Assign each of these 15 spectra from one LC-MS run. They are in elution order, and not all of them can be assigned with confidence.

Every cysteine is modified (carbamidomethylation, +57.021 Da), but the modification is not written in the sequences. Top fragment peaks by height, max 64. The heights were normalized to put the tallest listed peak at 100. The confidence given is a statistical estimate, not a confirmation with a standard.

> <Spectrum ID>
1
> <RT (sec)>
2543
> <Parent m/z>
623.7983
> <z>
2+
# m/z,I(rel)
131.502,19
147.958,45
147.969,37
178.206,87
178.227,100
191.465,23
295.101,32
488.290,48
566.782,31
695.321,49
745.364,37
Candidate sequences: {"SDGK[GG]PCPPFK": "60%"}
Fragment annotation: 488.290 [y4], 745.364 [y6]

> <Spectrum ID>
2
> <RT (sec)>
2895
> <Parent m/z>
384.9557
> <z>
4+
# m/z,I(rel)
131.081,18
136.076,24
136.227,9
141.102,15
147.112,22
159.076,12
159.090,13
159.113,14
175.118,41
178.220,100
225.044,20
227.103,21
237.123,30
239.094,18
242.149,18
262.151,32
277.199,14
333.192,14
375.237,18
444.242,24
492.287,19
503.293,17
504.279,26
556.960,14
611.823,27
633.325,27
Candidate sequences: {"ASVKEFK[GG]EEISR": "65%", "ASVK[GG]EFKEEISR": "35%"}
The doubt is over which residue is modified.
Fragment annotation for the first candidate: 175.118 [y1], 262.151 [y2], 375.237 [y3], 504.279 [y4], 633.325 [y5], 159.076 [b2], 444.242 [b7-17^2+], 131.081 [a2]

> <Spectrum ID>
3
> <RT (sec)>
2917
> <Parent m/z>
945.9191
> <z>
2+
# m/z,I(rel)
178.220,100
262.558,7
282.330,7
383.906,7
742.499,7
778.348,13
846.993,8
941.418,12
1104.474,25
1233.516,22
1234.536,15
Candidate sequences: {"SDVNK[GG]EYYTQNMER": "90%"}
Precursor mass error: +1.2 ppm | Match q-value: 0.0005
Fragment annotation: 778.348 [y6], 941.418 [y7], 1104.474 [y8], 1233.516 [y9]

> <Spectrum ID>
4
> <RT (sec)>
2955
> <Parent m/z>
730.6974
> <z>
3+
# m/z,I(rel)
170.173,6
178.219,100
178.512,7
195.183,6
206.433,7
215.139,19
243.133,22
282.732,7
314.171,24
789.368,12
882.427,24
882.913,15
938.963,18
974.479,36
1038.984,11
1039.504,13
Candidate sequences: {"LEALSVKEETKEDAEEK[GG]Q": "35%", "LEALSVK[GG]EETKEDAEEKQ": "30%", "LEALSVKEETK[GG]EDAEEKQ": "25%"}
The doubt is over which residue is modified.
Fragment annotation for the first candidate: 789.368 [y12^2+], 882.427 [y14^2+], 938.963 [y15^2+], 974.479 [y16^2+], 243.133 [b2], 314.171 [b3], 215.139 [a2]

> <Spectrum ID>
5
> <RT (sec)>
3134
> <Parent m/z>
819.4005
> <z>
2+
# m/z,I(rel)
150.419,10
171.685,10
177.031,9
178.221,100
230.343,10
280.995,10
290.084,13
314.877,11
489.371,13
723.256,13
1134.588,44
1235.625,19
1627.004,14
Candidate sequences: {"CELTPLK[GG]YNTER": "90%"}
Precursor mass error: -0.9 ppm | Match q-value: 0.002
Fragment annotation: 1134.588 [y8], 1235.625 [y9], 290.084 [b2]

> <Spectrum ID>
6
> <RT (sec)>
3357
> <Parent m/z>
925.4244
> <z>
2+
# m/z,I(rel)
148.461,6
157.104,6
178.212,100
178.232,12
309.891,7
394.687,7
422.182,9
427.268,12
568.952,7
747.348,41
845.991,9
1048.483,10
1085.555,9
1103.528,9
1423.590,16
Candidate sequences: {"IAK[GG]DMEDSVPLDCSR": "90%"}
Precursor mass error: -0.2 ppm | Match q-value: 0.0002
Fragment annotation: 422.182 [y3], 747.348 [y6], 1048.483 [y9], 1423.590 [y12], 427.268 [b3]

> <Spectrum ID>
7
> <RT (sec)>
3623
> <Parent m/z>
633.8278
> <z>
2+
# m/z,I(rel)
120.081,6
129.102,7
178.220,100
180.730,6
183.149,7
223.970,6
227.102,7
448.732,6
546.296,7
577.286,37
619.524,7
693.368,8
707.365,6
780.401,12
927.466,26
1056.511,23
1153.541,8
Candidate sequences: {"LPEFSFEK[GG]R": "99%"}
Precursor mass error: +0.5 ppm | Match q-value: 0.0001
Fragment annotation: 546.296 [y3], 693.368 [y4], 780.401 [y5], 927.466 [y6], 1056.511 [y7], 577.286 [y8^2+], 183.149 [a2], 227.102 [int PE], 120.081 [immonium F]

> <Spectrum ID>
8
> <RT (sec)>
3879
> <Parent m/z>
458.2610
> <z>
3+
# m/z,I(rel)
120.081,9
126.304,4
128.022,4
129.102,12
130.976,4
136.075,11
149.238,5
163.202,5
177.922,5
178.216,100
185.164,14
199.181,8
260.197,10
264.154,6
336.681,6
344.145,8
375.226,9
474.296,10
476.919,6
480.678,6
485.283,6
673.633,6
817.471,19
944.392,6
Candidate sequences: {"VLDDLTK[GG]VDLK": "90%"}
Precursor mass error: +0.2 ppm | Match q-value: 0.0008
Fragment annotation: 260.197 [y2], 375.226 [y3], 474.296 [y4], 817.471 [y6], 129.102 [y1-18], 185.164 [a2], 344.145 [int LDD]

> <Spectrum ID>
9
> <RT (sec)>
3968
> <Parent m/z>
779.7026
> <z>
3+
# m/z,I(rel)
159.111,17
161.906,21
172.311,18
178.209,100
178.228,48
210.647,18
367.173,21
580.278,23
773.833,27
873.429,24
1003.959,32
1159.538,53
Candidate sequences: {"NK[GG]MASNIFGTPEENQASWAK": "60%"}
Fragment annotation: 1159.538 [y10], 580.278 [y10^2+], 873.429 [b7]

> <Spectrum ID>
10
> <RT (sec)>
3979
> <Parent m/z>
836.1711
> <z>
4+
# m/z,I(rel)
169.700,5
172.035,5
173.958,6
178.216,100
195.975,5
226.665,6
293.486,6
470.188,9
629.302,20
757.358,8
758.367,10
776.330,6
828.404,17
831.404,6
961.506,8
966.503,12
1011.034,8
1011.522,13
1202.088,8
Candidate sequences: {"LNGHQLENHALK[GG]VSYIPDEQIAQGPENGR": "60%"}
Fragment annotation: 629.302 [y6], 757.358 [y7], 828.404 [y8], 966.503 [b16^2+], 758.367 [b19^3+], 470.188 [int PDEQ]

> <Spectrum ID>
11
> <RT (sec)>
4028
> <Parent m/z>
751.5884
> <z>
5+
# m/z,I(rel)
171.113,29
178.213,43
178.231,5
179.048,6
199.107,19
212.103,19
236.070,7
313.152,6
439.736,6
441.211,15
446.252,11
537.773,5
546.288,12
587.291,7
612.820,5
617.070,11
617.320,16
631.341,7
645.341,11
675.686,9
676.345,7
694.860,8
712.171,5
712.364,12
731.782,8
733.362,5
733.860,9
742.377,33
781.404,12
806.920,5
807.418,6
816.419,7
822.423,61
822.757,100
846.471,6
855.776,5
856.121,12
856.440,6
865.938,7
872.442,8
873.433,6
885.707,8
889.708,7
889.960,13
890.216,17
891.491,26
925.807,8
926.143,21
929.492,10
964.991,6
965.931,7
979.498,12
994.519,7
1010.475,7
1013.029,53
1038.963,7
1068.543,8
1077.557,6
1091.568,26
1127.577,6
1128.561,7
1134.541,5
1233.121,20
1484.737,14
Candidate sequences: {"TPPPGGVK[GG]MPNVPNTQPAIMKPTEEHPAYTQIAK": "90%"}
Precursor mass error: +1.0 ppm | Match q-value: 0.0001
Fragment annotation: 891.491 [y8], 446.252 [y8^2+], 1484.737 [y13], 806.920 [y14^2+], 872.442 [y15^2+], 1013.029 [y18^2+], 675.686 [y18^3+], 1127.577 [y20^2+], 1233.121 [y22^2+], 822.423 [y22^3+], 925.807 [y25^3+], 199.107 [b2], 979.498 [b9], 645.341 [b12^2+], 733.860 [y13-18^2+], 1068.543 [y19-17^2+], 587.291 [b11-17^2+], 742.377 [b14-17^2+], 856.440 [b16-18^2+], 171.113 [a2], 212.103 [int PN], 313.152 [int PNT], 441.211 [int PNTQ], 807.418 [y14^2+ iso1], 822.757 [y22^3+ iso1], 926.143 [y25^3+ iso1]

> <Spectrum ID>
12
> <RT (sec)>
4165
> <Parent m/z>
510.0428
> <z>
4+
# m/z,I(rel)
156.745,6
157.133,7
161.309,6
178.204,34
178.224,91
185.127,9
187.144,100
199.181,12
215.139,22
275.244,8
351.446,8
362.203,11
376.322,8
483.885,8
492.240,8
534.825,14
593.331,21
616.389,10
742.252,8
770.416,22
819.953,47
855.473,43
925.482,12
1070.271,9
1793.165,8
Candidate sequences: {"TLLAVTRPFISSK[GG]FSQK": "90%"}
Precursor mass error: +0.1 ppm | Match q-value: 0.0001
Fragment annotation: 362.203 [y3], 925.482 [y7], 770.416 [y12^2+], 819.953 [y13^2+], 855.473 [y14^2+], 215.139 [b2], 492.240 [y4-17], 187.144 [a2], 157.133 [int LA-28], 185.127 [int LA]

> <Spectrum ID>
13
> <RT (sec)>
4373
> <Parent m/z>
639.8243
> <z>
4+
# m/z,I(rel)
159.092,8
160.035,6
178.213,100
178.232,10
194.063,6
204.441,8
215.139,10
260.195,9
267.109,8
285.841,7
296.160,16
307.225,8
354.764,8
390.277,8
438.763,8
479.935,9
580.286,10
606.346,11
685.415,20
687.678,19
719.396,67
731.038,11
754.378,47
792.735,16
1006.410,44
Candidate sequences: {"[Gln->pyro-Glu]-QALAEHEDELPEHFK[GG]PSQLIK": "90%"}
Precursor mass error: +1.0 ppm | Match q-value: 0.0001
Fragment annotation: 260.195 [y2], 685.415 [y6], 606.346 [y9^2+], 719.396 [y11^2+], 479.935 [y11^3+], 687.678 [y16^3+], 754.378 [y18^3+], 296.160 [b3], 1006.410 [b9], 267.109 [int EH]

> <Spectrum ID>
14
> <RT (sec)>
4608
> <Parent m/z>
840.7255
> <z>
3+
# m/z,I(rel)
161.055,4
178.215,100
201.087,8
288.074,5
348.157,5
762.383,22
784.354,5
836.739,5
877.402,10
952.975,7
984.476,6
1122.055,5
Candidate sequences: {"AEFVWHK[GG]LSADNMDPDFVER": "60%"}
Fragment annotation: 762.383 [y6], 877.402 [y7], 201.087 [b2], 348.157 [b3]

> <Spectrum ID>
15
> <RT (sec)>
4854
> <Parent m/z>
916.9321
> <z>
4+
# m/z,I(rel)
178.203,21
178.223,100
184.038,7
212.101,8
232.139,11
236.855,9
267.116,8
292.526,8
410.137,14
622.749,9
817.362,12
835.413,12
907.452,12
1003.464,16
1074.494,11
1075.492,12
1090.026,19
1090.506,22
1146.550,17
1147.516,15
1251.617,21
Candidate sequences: {"MYDLNSNNPNPIISYDGVNK[GG]NIASVGFHEDGR": "90%"}
Precursor mass error: -0.5 ppm | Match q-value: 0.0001
Fragment annotation: 232.139 [y2], 817.362 [y7], 1003.464 [y9], 1074.494 [y10], 907.452 [y16^2+], 1090.026 [y19^2+], 1146.550 [y20^2+], 1251.617 [y22^2+], 410.137 [b3], 267.116 [a2], 1075.492 [y10 iso1]

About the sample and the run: Derived from Homo sapiens. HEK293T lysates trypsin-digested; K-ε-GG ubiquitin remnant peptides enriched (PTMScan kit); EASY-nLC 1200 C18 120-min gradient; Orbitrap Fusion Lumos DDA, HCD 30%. Sample details: strain: HEK293T; material: cells; extract: K-ε-GG ubiquitin remnant peptide enrichment. Enzyme: trypsin. Instrument: Orbitrap Fusion Lumos, HCD.